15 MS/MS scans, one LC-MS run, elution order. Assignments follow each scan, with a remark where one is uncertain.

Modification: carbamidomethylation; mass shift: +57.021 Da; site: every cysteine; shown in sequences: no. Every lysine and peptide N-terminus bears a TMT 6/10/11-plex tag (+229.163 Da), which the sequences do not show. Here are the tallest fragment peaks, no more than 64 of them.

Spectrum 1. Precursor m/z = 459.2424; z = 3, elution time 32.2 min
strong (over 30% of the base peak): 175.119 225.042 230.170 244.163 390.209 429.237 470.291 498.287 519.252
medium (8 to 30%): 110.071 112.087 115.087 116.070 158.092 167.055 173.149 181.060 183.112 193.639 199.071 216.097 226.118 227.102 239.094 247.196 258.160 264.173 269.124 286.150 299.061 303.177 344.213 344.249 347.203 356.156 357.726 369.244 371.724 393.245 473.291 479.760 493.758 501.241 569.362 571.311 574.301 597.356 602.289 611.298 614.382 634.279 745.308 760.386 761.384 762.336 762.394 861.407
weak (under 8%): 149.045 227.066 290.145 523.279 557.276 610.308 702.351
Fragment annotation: 175.119 [y1+], 303.177 [y2+], 390.209 [y3+], 519.252 [y4+], 634.279 [y5+], 762.336 [y6+], 861.407 [y7+], 193.639 [b1++], 258.160 [b2++], 614.382 [b3+], 371.724 [b4++], 429.237 [b5++], 493.758 [b6++], 158.092 [y1-NH3+], 286.150 [y2-NH3+], 501.241 [y4-H2O+], 745.308 [y6-NH3+], 498.287 [b2-NH3+], 597.356 [b3-NH3+], 216.097 [int. SQ], 112.087 [imm(R-NH3)], 230.170 [whole tag]
Top candidate: RQ[Deamidated]VQDESQR
P(correct): 0.99

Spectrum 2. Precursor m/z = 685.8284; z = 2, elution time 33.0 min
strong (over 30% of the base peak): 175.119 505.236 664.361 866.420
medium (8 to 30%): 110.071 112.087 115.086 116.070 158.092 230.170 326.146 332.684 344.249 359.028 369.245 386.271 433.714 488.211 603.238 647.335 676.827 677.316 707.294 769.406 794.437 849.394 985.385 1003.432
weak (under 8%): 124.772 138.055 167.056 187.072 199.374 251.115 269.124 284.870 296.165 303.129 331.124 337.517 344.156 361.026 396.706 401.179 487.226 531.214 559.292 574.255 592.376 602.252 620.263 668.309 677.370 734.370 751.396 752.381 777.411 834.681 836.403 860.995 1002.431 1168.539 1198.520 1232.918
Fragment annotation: 175.119 [y1+], 505.236 [y5+], 620.263 [y6+], 707.294 [y7+], 985.385 [y9+], 386.271 [b1+], 664.361 [b3+], 751.396 [b4+], 866.420 [b5+], 433.714 [b5++], 158.092 [y1-NH3+], 344.156 [y3-NH3+], 401.179 [y4-NH3+], 487.226 [y5-H2O+], 488.211 [y5-NH3+], 602.252 [y6-H2O+], 603.238 [y6-NH3+], 647.335 [b3-NH3+], 734.370 [b4-NH3+], 849.394 [b5-NH3+], 676.827 [precursor-H2O++], 677.316 [precursor-NH3++], 187.072 [int. GE], 331.124 [int. SGGE], 112.087 [imm(R-NH3)], 230.170 [whole tag]
Top candidate: RYDSN[Deamidated]SGGER
P(correct): 0.99

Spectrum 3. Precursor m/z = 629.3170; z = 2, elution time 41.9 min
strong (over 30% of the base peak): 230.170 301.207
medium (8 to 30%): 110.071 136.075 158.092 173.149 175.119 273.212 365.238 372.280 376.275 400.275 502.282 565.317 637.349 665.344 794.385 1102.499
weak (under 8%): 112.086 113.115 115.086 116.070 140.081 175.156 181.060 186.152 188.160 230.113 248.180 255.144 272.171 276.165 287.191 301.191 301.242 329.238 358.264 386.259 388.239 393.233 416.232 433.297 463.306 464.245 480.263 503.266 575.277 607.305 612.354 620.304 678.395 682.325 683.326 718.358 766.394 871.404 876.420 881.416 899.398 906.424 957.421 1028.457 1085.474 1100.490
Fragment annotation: 175.119 [y1+], 276.165 [y2+], 464.245 [y4+], 957.421 [y8+], 301.207 [b1+], 388.239 [b2+], 502.282 [b3+], 665.344 [b4+], 794.385 [b5+], 881.416 [b6+], 158.092 [y1-NH3+], 575.277 [y5-H2O+], 273.212 [a1+], 637.349 [a4+], 766.394 [a5+], 112.086 [imm(R-NH3)], 136.075 [imm(Y)], 230.170 [whole tag]
Top candidate: ASNYQ[Deamidated]STTR
P(correct): 0.98

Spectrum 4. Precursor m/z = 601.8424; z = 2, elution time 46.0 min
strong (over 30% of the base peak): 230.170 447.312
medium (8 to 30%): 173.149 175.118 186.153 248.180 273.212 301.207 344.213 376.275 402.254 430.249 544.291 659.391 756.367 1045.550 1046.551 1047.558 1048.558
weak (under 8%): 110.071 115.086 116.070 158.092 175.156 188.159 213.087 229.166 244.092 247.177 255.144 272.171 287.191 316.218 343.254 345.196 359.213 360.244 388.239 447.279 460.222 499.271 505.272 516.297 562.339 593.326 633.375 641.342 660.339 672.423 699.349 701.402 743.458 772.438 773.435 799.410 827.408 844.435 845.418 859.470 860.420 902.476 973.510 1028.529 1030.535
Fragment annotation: 376.275 [y1+], 447.312 [y2+], 562.339 [y3+], 659.391 [y4+], 773.435 [y5+], 902.476 [y6+], 301.207 [b1+], 430.249 [b2+], 544.291 [b3+], 641.342 [b4+], 756.367 [b5+], 827.408 [b6+], 273.212 [a1+], 402.254 [a2+], 516.297 [a3+], 799.410 [a6+], 593.326 [precursor-NH3++], 230.170 [whole tag]
Top candidate: AQ[Deamidated]NPDAK
P(correct): 0.99

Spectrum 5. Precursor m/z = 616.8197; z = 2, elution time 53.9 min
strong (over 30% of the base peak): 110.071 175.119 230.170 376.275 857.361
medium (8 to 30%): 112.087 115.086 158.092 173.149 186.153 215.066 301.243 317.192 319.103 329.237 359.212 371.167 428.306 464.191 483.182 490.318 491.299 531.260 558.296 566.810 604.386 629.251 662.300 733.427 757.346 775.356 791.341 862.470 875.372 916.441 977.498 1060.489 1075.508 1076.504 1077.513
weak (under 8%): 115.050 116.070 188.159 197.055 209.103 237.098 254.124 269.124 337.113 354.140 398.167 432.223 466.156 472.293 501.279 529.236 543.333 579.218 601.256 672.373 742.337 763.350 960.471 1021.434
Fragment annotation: 175.119 [y1+], 317.192 [y3+], 432.223 [y4+], 359.212 [b1+], 472.293 [b2+], 543.333 [b3+], 672.373 [b4+], 916.441 [b6+], 158.092 [y1-NH3+], 112.087 [imm(R-NH3)], 230.170 [whole tag]
Top candidate: Q[Deamidated]LAEEDAAR
P(correct): 0.90

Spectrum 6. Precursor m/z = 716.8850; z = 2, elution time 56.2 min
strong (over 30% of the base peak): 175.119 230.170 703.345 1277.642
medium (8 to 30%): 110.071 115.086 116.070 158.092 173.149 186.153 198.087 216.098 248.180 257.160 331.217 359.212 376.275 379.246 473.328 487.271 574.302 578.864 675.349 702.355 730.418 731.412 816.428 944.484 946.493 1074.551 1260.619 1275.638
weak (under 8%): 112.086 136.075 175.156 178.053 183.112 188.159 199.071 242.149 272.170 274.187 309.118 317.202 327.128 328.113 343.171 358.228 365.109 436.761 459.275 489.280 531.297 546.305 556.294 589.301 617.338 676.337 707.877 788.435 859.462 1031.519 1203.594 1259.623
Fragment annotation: 175.119 [y1+], 274.187 [y2+], 489.280 [y4+], 617.338 [y5+], 730.418 [y6+], 859.462 [y7+], 946.493 [y8+], 1074.551 [y9+], 359.212 [b1+], 487.271 [b2+], 574.302 [b3+], 703.345 [b4+], 816.428 [b5+], 944.484 [b6+], 1031.519 [b7+], 158.092 [y1-NH3+], 257.160 [y2-NH3+], 556.294 [b3-H2O+], 331.217 [a1+], 459.275 [a2+], 546.305 [a3+], 675.349 [a4+], 788.435 [a5+], 707.877 [precursor-H2O++], 198.087 [int. QS-H2O], 216.098 [int. QS], 242.149 [int. LQ], 112.086 [imm(R-NH3)], 230.170 [whole tag]
Top candidate: Q[Deamidated]QSELQSQVR
P(correct): 0.98

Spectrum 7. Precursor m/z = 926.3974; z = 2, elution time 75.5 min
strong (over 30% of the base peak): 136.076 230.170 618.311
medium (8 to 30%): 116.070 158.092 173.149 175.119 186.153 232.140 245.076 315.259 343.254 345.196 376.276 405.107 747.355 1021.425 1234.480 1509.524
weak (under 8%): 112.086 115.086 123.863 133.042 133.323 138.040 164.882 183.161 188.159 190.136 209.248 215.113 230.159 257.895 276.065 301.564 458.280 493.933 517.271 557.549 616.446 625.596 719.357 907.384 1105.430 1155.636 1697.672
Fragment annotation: 175.119 [y1+], 232.140 [y2+], 1105.430 [y9+], 1234.480 [y10+], 1509.524 [y12+], 343.254 [b1+], 618.311 [b3+], 747.355 [b4+], 907.384 [b5+], 1021.425 [b6+], 158.092 [y1-NH3+], 215.113 [y2-NH3+], 315.259 [a1+], 719.357 [a4+], 245.076 [int. DE], 276.065 [int. CD], 405.107 [int. CDE], 112.086 [imm(R-NH3)], 133.042 [imm(C(cam))], 136.076 [imm(Y)], 230.170 [whole tag]
Top candidate: ICDECNYGSYQ[Deamidated]GR
P(correct): 0.95

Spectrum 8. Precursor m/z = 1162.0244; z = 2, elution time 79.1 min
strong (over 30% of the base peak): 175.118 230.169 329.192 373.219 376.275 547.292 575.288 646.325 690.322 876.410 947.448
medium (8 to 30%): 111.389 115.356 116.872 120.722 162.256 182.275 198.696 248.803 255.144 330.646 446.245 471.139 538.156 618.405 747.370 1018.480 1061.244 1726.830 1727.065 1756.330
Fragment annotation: 175.118 [y1+], 373.219 [y3+], 690.322 [y6+], 446.245 [b2+], 575.288 [b3+], 646.325 [b4+], 747.370 [b5+], 876.410 [b6+], 947.448 [b7+], 1018.480 [b8+], 255.144 [y2-NH3+], 547.292 [a3+], 230.169 [whole tag]
Top candidate: SQ[Deamidated]EATEAAPSCVGDMADTPR
P(correct): 0.98

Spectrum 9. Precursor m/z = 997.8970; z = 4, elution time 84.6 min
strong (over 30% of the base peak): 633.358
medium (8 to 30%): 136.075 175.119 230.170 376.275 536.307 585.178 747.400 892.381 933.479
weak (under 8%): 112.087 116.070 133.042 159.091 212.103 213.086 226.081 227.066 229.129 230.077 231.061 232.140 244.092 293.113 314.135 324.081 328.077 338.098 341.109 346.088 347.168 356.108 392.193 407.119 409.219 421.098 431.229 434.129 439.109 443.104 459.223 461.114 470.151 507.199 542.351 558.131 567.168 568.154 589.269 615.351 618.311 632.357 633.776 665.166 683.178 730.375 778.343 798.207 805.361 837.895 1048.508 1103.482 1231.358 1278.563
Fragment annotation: 175.119 [y1+], 232.140 [y2+], 347.168 [y3+], 507.199 [y4+], 805.361 [y7+], 618.311 [b3+], 778.343 [b4+], 892.381 [b5+], 1103.482 [b7+], 112.087 [imm(R-NH3)], 133.042 [imm(C(cam))], 136.075 [imm(Y)], 230.170 [whole tag]
Top candidate: VCECNPNYTGSACDCSLDTSTCEASN[Deamidated]GQICN[Deamidated]GR
P(correct): 0.65

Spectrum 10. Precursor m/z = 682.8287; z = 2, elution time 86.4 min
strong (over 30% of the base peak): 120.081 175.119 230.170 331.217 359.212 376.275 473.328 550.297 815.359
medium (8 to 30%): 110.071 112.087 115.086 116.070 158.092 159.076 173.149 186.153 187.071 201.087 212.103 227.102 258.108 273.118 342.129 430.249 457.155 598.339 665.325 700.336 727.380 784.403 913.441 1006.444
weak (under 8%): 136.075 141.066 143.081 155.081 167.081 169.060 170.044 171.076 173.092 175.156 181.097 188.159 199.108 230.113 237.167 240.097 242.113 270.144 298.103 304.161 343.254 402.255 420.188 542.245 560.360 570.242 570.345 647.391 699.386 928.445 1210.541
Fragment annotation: 175.119 [y1+], 550.297 [y4+], 665.325 [y5+], 1006.444 [y8+], 359.212 [b1+], 700.336 [b4+], 815.359 [b5+], 928.445 [b6+], 158.092 [y1-NH3+], 273.118 [y2-NH3+], 420.188 [y3-NH3+], 331.217 [a1+], 342.129 [int. PED], 457.155 [int. PEDD], 570.242 [int. PEDDL], 112.087 [imm(R-NH3)], 120.081 [imm(F)], 230.170 [whole tag]
Top candidate: Q[Deamidated]PEDDLFDR
P(correct): 0.99

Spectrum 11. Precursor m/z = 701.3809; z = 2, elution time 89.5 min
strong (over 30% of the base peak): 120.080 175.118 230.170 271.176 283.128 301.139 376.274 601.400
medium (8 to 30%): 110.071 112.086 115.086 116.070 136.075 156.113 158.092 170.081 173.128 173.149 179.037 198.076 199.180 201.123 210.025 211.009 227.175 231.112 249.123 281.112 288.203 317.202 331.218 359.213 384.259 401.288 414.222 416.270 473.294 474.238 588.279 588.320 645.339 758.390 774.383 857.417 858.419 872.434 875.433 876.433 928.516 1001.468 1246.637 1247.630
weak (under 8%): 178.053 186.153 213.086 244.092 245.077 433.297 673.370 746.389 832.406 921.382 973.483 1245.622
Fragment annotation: 175.118 [y1+], 288.203 [y2+], 401.288 [y3+], 928.516 [y8+], 359.213 [b1+], 474.238 [b2+], 588.279 [b3+], 758.390 [b5+], 872.434 [b6+], 1001.468 [b7+], 158.092 [y1-NH3+], 271.176 [y2-NH3+], 384.259 [y3-NH3+], 331.218 [a1+], 973.483 [a7+], 112.086 [imm(R-NH3)], 230.170 [whole tag]
Top candidate: EDNIGNQ[Deamidated]LLR
P(correct): 0.95

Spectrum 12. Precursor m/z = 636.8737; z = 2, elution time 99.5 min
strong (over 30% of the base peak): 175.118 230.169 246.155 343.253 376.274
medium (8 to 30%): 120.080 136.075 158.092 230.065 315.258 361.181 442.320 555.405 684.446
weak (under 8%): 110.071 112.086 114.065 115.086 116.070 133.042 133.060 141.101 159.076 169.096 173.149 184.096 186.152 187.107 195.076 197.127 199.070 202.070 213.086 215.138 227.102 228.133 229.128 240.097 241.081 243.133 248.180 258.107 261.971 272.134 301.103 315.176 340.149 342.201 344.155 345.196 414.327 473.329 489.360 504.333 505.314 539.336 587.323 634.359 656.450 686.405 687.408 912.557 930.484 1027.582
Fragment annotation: 175.118 [y1+], 246.155 [y2+], 361.181 [y3+], 930.484 [y8+], 343.253 [b1+], 442.320 [b2+], 555.405 [b3+], 684.446 [b4+], 912.557 [b6+], 1027.582 [b7+], 158.092 [y1-NH3+], 229.128 [y2-NH3+], 344.155 [y3-NH3+], 315.258 [a1+], 414.327 [a2+], 656.450 [a4+], 215.138 [int. LQ[Deamidated]-CO], 243.133 [int. LQ[Deamidated]], 342.201 [int. VLQ[Deamidated]], 112.086 [imm(R-NH3)], 230.169 [whole tag]
Top candidate: IVLQ[Deamidated]IDN[Deamidated]AR
P(correct): 0.99

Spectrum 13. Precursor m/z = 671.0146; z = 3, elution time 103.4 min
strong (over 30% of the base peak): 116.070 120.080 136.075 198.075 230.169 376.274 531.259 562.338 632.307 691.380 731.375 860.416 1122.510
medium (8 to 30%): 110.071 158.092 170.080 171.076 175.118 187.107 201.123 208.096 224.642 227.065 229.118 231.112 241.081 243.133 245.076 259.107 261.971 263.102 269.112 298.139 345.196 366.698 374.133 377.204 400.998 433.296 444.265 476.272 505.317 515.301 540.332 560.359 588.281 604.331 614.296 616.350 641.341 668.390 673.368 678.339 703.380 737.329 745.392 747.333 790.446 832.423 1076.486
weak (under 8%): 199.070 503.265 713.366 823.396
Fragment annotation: 376.274 [y1+], 505.317 [y2+], 562.338 [y3+], 691.380 [y4+], 790.446 [y5+], 345.196 [b1+], 531.259 [b3+], 632.307 [b4+], 731.375 [b5+], 860.416 [b6+], 1122.510 [b8+], 673.368 [y4-H2O+], 614.296 [b4-H2O+], 713.366 [b5-H2O+], 503.265 [a3+], 703.380 [a5+], 832.423 [a6+], 201.123 [int. TV], 229.118 [int. VE], 263.102 [int. FD], 120.080 [imm(F)], 230.169 [whole tag]
Top candidate: DGETVEFDVVEGEK
P(correct): 0.99

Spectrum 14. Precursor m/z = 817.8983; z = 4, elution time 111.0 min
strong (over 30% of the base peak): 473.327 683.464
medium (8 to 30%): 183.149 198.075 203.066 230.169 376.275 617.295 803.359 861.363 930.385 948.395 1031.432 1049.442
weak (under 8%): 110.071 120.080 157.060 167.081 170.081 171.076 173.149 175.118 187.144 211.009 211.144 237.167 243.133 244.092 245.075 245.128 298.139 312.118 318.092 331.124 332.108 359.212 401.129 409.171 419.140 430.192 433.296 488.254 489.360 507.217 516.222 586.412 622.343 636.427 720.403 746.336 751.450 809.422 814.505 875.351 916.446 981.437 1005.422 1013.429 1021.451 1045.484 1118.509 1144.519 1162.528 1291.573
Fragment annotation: 376.275 [y1+], 473.327 [y2+], 237.167 [y2++], 586.412 [y3+], 683.464 [y4+], 359.212 [b1+], 488.254 [b2+], 617.295 [b3+], 746.336 [b4+], 861.363 [b5+], 948.395 [b6+], 1049.442 [b7+], 1162.528 [b8+], 1291.573 [b9+], 930.385 [b6-H2O+], 1031.432 [b7-H2O+], 1144.519 [b8-H2O+], 1021.451 [a7+], 183.149 [int. PL-CO], 203.066 [int. DS], 211.144 [int. PL], 243.133 [int. IE], 244.092 [int. DQ], 245.075 [int. ED], 318.092 [int. SDD], 331.124 [int. SDQ], 332.108 [int. EDS], 419.140 [int. SDDT], 430.192 [int. SDQV], 230.169 [whole tag]
Top candidate: EEEEDSTIEASDQVSDDTVEM[Oxidation]PLPK as its M+1 isotope
P(correct): 0.90

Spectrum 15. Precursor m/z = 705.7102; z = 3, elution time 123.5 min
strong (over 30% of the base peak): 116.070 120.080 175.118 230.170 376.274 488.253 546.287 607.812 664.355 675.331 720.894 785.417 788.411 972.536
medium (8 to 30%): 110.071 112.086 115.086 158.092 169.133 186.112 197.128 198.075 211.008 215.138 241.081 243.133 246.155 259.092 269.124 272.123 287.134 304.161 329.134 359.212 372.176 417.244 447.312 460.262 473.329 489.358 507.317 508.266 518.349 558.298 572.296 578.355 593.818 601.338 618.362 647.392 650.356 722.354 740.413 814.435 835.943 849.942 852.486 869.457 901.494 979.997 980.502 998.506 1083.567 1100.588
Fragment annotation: 175.118 [y1+], 304.161 [y2+], 417.244 [y3+], 546.287 [y4+], 675.331 [y5+], 788.411 [y6+], 901.494 [y7+], 972.536 [y8+], 1100.588 [y9+], 814.435 [y13++], 359.212 [b1+], 488.253 [b2+], 601.338 [b3+], 508.266 [b6++], 572.296 [b7++], 607.812 [b8++], 664.355 [b9++], 720.894 [b10++], 785.417 [b11++], 849.942 [b12++], 158.092 [y1-NH3+], 287.134 [y2-NH3+], 1083.567 [y9-NH3+], 740.413 [b4-NH3+], 869.457 [b5-NH3+], 998.506 [b6-NH3+], 460.262 [a2+], 215.138 [int. Q[Deamidated]L-CO], 241.081 [int. Q[Deamidated]E-H2O], 243.133 [int. Q[Deamidated]L], 259.092 [int. Q[Deamidated]E], 372.176 [int. LEE], 112.086 [imm(R-NH3)], 230.170 [whole tag]
Top candidate: EQ[Deamidated]LRQ[Deamidated]EQALLEEIER
P(correct): 0.99

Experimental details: The material is from Homo sapiens. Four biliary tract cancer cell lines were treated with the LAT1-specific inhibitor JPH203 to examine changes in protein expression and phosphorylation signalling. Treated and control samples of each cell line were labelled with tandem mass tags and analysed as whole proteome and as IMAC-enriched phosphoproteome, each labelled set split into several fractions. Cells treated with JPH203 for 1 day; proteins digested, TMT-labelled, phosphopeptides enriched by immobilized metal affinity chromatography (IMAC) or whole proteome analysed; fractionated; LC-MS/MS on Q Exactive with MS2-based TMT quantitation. Recorded for this sample: strain: HuCCT1; material: biliary tract cancer cells; extract: whole proteome. Digestion: trypsin. The measurements were made on Q Exactive.